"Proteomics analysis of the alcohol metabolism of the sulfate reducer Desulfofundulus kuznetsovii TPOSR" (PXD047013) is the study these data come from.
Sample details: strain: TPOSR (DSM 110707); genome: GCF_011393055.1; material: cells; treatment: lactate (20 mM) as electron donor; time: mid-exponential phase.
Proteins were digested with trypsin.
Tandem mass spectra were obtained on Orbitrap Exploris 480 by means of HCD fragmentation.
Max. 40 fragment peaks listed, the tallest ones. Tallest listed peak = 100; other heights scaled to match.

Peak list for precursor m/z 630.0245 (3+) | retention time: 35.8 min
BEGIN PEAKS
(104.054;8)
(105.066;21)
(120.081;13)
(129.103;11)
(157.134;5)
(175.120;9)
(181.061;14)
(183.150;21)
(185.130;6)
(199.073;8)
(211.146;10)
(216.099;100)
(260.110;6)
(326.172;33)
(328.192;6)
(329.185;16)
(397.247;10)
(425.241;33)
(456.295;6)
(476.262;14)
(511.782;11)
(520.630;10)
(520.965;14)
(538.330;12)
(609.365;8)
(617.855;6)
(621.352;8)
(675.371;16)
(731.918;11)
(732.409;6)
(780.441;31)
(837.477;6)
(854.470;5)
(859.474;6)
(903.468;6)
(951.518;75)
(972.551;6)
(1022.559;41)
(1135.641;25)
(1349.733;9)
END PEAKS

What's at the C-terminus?
Arginine, symbol R.

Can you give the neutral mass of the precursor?
1887.052 Da = 3 × (m/z − 1.00728).

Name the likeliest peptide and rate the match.
SQLPIDVIAPSHGVIWR (very strong)

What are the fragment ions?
{"internal-IA-CO": 157.134, "y_1": 175.120, "internal-LP-CO": 183.150, "internal-IA": 185.130, "b_2-NH3": 199.073, "internal-LP": 211.146, "b_2": 216.099, "internal-PID": 326.172, "b_3": 329.185, "internal-PIDV": 425.241, "y_8++": 476.262, "y_9++": 511.782, "y_14+++": 520.630, "y_14+++ M+1": 520.965, "internal-PIDVIA": 609.365, "y_11++": 617.855, "y_12++": 675.371, "y_13++": 731.918, "y_14++": 780.441, "y_7": 854.470, "y_8": 951.518, "y_9": 1022.559, "y_10": 1135.641, "y_12": 1349.733}